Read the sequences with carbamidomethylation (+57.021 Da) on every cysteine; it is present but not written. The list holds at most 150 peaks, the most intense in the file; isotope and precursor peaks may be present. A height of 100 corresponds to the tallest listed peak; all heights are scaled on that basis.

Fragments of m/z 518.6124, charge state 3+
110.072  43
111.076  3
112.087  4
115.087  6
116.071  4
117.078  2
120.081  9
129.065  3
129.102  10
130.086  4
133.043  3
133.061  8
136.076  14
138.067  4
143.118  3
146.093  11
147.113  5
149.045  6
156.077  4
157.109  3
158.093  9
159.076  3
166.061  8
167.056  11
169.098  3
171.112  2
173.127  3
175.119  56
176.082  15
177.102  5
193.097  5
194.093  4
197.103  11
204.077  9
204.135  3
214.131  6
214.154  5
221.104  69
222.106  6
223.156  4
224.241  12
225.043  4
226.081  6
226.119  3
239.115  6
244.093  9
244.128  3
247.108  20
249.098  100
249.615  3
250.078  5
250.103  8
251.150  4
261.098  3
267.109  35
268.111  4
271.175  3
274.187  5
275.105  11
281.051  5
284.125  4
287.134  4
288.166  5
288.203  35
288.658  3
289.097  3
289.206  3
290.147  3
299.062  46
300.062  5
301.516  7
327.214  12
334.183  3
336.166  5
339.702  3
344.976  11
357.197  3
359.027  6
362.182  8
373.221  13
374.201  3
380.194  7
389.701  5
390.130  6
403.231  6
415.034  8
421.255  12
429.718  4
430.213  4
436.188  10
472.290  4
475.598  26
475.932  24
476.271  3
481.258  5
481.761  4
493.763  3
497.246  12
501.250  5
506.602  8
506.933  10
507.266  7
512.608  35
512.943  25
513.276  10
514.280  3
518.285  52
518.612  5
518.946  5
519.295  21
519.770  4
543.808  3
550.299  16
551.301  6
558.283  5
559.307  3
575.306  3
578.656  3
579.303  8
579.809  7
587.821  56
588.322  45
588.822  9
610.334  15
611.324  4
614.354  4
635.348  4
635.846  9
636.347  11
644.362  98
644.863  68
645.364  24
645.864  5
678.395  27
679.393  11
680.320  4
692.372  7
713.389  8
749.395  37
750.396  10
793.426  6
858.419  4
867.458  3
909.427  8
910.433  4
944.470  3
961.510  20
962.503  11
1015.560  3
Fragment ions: 175.119 y1, 274.187 y2, 421.255 y3, 550.299 y4, 678.395 y5, 339.702 y5²⁺, 793.426 y6, 961.510 y8, 481.258 y8²⁺, 559.307 y9²⁺, 587.821 y10²⁺, 644.362 y11²⁺, 475.598 y12³⁺, 267.109 b2, 380.194 b3, 157.109 y1-H2O, 158.093 y1-NH3, 579.303 y10-NH3²⁺, 635.846 y11-NH3²⁺, 249.098 b2-H2O, 362.182 b3-H2O, 575.306 b5-H2O, 858.419 b8-H2O, 429.718 b8-H2O²⁺, 493.763 b9-H2O²⁺, 558.283 b10-H2O²⁺, 239.115 a2, 512.608 precursor-H2O³⁺, 518.612 precursor³⁺, 143.118 LG-CO internal, 169.098 PA internal, 171.112 LG internal, 214.131 GR internal, 223.156 HL-CO internal, 244.128 DK internal, 251.150 HL internal, 284.125 PAD internal, 327.214 LGR internal, 110.072 Imm-H, 112.087 Imm-R-NH3, 120.081 Imm-F, 111.076 Imm-H 13C, 250.103 b2-H2O 13C, 268.111 b2 13C, 475.932 y12³⁺ 13C, 476.271 y12³⁺ 13C2, 481.761 y8²⁺ 13C, 512.943 precursor-H2O³⁺ 13C, 513.276 precursor-H2O³⁺ 13C2, 518.946 precursor³⁺ 13C, 551.301 y4 13C, 579.809 y10-NH3²⁺ 13C, 588.322 y10²⁺ 13C, 588.822 y10²⁺ 13C2, 636.347 y11-NH3²⁺ 13C, 644.863 y11²⁺ 13C, 645.364 y11²⁺ 13C2, 645.864 y11²⁺ 13C3, 679.393 y5 13C
Best hit: EHLGRPADKEFVR
Est. probability: 99%
Other contenders: none
Modifications: none; Molecular formula: C68H108N22O20; Calculated mass: 1552.8110 Da; Precursor mass error: +2.8 ppm; Backbone bonds with an ion: 11 of 12; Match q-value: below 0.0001; Order taken from the database: P6-A7

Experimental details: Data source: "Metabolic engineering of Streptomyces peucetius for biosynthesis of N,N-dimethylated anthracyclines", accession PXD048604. Source species: Streptomyces peucetius subsp. caesius. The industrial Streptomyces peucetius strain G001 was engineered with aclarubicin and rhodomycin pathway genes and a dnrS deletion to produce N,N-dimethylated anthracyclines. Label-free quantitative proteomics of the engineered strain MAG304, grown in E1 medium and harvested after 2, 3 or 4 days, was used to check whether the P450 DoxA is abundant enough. Protease: trypsin. Run on Q Exactive HF, fragmented with HCD.